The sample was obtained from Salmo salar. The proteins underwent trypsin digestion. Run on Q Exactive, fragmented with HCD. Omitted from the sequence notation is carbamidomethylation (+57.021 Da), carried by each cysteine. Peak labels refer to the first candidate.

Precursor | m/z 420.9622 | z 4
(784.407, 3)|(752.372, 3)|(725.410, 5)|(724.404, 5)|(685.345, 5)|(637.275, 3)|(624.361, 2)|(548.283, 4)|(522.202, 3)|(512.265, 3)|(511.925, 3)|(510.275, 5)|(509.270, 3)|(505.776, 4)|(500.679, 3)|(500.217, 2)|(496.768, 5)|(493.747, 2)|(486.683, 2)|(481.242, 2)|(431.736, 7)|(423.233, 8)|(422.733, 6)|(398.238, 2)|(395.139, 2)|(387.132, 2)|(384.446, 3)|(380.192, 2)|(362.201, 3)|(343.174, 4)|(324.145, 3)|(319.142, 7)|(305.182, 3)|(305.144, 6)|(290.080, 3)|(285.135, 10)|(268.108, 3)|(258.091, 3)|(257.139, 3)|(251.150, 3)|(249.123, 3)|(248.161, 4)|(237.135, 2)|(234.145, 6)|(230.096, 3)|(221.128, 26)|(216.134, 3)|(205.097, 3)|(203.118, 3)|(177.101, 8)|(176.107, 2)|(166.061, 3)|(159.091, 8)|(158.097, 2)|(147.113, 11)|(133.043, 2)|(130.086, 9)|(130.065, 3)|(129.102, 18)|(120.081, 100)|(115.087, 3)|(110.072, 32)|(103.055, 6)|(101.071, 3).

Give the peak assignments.
y1 +K = 147.11; y2 +T = 248.16; y3 +N = 362.20; y4 +W = 548.28; y5 +H = 685.35; y5^2 = 343.17; y6 +V = 784.41; y12^3 = 511.93; y1-H2O = 129.10; y1-NH3 = 130.09; y8-NH3^2 = 509.27; internal PC-CO = 230.10; internal VH = 237.14; internal LH = 251.15; internal PC = 258.09; internal CE = 290.08; internal HW = 324.15; internal ELH = 380.19; internal PCE = 387.13; internal PCEL = 500.22; internal PCELH = 637.28; imm(H) = 110.07; imm(F) = 120.08; imm(C(cam)) = 133.04; imm(W) = 159.09

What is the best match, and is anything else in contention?
FPCELHLVHWNTK - firm

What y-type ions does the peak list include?
y1, y2, y3, y4, y5, y6 and y12.

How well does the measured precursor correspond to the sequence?
Theoretical m/z 420.9633; mass error -2.7 ppm.

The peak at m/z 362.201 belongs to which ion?
m/z 362.201 is labelled y3, which refers to the last 3 residues (NTK), charge 1+.